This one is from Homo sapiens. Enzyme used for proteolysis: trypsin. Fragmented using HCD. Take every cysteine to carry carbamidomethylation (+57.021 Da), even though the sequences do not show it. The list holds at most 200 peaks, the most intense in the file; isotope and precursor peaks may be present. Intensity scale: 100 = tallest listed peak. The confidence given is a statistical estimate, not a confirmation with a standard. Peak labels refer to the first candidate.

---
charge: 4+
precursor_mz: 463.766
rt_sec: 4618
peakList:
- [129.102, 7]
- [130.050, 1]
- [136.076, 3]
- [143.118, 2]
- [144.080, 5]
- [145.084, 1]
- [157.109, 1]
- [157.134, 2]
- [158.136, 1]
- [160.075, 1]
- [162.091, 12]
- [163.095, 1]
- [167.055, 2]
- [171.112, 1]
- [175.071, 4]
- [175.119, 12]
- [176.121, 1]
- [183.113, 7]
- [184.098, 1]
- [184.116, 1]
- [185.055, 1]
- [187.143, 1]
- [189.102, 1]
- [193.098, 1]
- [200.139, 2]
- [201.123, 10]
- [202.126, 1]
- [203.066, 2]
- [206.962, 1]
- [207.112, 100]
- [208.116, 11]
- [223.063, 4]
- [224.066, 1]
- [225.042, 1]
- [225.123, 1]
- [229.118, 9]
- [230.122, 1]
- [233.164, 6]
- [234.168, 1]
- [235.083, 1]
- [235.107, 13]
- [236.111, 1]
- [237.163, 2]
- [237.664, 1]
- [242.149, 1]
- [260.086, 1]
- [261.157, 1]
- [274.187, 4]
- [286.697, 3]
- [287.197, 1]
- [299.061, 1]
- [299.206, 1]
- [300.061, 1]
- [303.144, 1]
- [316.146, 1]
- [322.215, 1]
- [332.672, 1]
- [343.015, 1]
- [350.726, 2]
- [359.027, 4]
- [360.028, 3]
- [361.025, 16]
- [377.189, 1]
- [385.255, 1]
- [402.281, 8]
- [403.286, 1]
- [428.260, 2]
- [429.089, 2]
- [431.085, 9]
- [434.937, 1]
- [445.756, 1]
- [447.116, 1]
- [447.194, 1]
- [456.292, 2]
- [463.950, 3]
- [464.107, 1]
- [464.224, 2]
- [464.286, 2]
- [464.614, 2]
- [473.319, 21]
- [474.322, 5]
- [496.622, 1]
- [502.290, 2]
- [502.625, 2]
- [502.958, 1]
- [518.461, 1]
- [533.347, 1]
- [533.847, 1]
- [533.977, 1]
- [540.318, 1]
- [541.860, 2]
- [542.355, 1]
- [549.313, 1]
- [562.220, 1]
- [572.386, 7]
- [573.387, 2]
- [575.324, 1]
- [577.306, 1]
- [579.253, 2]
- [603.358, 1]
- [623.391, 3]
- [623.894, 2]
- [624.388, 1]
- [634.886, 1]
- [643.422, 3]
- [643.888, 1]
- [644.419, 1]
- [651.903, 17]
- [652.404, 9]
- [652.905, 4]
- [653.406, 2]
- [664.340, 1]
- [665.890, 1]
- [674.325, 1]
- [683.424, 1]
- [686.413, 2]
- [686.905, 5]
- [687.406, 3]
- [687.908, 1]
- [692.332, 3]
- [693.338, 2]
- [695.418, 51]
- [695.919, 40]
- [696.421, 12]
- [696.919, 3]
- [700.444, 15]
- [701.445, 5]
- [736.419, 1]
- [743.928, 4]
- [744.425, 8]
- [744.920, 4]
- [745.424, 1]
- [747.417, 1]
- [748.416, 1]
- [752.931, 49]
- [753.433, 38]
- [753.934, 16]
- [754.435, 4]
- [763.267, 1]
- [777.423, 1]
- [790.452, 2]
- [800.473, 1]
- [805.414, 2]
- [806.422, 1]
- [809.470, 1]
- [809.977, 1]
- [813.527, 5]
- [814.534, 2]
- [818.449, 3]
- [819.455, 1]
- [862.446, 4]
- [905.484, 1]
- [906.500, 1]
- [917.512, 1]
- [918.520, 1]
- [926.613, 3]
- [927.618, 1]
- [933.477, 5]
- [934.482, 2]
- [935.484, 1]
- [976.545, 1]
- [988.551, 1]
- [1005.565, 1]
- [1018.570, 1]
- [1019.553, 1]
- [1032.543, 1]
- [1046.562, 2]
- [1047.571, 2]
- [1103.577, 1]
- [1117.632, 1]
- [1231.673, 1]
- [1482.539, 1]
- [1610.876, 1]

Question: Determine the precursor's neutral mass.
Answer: 1851.035 Da, from (m/z − 1.00728) × 4.

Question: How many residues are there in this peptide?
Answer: 17 residues in total.

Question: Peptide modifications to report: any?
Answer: Nope.

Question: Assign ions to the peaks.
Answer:
175.119	y1
274.187	y2
402.281	y3
473.319	y4
237.163	y4²⁺
572.386	y5
286.697	y5²⁺
643.422	y6
322.215	y6²⁺
700.444	y7
350.726	y7²⁺
813.527	y8
926.613	y9
541.860	y10²⁺
623.391	y11²⁺
651.903	y12²⁺
434.937	y12³⁺
695.418	y13²⁺
752.931	y14²⁺
502.290	y14³⁺
809.470	y15²⁺
235.107	b2
157.109	y1-H2O
385.255	y3-NH3
456.292	y4-NH3
683.424	y7-NH3
533.347	y10-NH3²⁺
686.413	y13-H2O²⁺
686.905	y13-NH3²⁺
743.928	y14-H2O²⁺
744.425	y14-NH3²⁺
800.473	y15-H2O²⁺
207.112	a2
143.118	int(LG-CO)
171.112	int(LG)
175.071	int(DS-CO)
185.055	int(DS-H2O)
200.139	int(AK)
201.123	int(LD-CO)
203.066	int(DS)
229.118	int(LD)
233.164	int(FL-CO)
242.149	int(LGA)
260.086	int(DSG)
261.157	int(FL)
299.206	int(VAK)
377.189	int(GYR)
464.224	int(SGYR)
136.076	immonium Y
176.121	y1 iso1
202.126	int(LD-CO) iso1
208.116	a2 iso1
230.122	int(LD) iso1
234.168	int(FL-CO) iso1
236.111	b2 iso1
237.664	y4²⁺ iso1
287.197	y5²⁺ iso1
403.286	y3 iso1
474.322	y4 iso1
502.625	y14³⁺ iso1
502.958	y14³⁺ iso2
533.847	y10-NH3²⁺ iso1
573.387	y5 iso1
623.894	y11²⁺ iso1
652.404	y12²⁺ iso1
652.905	y12²⁺ iso2
653.406	y12²⁺ iso3
687.406	y13-NH3²⁺ iso1
687.908	y13-NH3²⁺ iso2
695.919	y13²⁺ iso1
696.421	y13²⁺ iso2
696.919	y13²⁺ iso3
701.445	y7 iso1
744.920	y14-NH3²⁺ iso1
745.424	y14-NH3²⁺ iso2
753.433	y14²⁺ iso1
753.934	y14²⁺ iso2
754.435	y14²⁺ iso3
809.977	y15²⁺ iso1
814.534	y8 iso1
927.618	y9 iso1

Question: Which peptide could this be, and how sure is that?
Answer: SFLDSGYRILGAVAKVR 0.99

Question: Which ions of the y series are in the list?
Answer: y1, y2, y3, y4, y5, y6, y7, y8, y9, y10, y11, y12, y13, y14 and y15.

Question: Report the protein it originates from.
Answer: Vinculin (VCL, P18206), residues 816 to 832.

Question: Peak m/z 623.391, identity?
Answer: Assignment for m/z 623.391: y11²⁺, i.e. the last 11 residues (YRILGAVAKVR), charge 2+.

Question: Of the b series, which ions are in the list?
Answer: b2.